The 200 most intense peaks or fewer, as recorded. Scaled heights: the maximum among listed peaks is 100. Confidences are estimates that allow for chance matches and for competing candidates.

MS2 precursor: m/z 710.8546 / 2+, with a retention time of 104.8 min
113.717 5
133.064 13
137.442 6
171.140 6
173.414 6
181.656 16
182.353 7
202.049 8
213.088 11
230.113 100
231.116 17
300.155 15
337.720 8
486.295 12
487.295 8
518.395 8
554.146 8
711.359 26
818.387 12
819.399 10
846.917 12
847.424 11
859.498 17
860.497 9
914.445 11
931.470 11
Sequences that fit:
1) LGEIEEFILM[Oxidation]PN (prob. 85%)
Error: -0.6 ppm
Share of listed intensity explained: 44%
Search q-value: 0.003
Precursor neutral mass: 1419.695 Da
Peak labels:
y(2)-NH3 213.088
y(2) 230.113
y(2) 13C 231.116
b(3) 300.155
b(7) 818.387
b(8) 931.470

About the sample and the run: The sample was obtained from Arabidopsis thaliana. The sample: material: leaf; extract: anti-GFP immunoprecipitate, on-bead tryptic digest. For digestion, trypsin was used. These spectra were measured on LTQ Orbitrap.